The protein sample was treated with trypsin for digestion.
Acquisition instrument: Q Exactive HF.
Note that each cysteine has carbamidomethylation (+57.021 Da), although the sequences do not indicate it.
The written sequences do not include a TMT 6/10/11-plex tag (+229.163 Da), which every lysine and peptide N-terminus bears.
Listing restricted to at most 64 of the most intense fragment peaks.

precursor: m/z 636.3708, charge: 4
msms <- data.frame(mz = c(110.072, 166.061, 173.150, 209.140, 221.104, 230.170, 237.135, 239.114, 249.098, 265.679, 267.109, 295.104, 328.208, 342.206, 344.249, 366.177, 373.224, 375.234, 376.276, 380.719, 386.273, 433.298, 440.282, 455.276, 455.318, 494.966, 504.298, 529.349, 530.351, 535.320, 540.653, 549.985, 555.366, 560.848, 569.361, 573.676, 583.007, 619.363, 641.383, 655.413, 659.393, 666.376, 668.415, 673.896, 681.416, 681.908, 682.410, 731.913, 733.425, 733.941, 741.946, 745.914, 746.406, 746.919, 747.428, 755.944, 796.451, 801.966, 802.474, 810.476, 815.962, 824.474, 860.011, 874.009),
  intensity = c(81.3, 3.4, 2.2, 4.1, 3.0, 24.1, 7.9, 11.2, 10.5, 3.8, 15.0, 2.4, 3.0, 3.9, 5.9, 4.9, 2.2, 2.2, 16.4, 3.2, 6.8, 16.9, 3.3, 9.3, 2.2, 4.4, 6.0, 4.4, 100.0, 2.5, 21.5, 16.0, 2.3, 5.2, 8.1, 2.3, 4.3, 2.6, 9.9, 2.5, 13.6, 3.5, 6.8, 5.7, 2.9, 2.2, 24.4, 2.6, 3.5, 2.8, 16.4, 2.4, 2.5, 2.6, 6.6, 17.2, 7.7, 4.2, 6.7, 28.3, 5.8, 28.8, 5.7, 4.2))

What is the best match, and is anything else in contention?
RAPEPKPEFHVHEPGK (0.99)

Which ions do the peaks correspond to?
ion	m/z
imm. H	110.072
internal-HV-CO	209.140
whole tag	230.170
internal-HV	237.135
internal-HE-CO	239.114
internal-HE-H2O	249.098
y3^2	265.679
internal-HE	267.109
b4^2	342.206
internal-VHE	366.177
y1	376.276
b1	386.273
y2	433.298
b2-NH3	440.282
b8^3	455.276
internal-PK	455.318
b9^3	504.298
y3	530.351
b10^3	549.985
b6-NH3^2	560.848
b6^2	569.361
b11^3	583.007
y4-H2O	641.383
y4	659.393
b4-NH3	666.376
b8-NH3^2	673.896
internal-PEPK	681.416
b8^2	682.410
b9-NH3^2	747.428
b9^2	755.944
y5	796.451
b10-NH3^2	815.962
b10^2	824.474
b11^2	874.009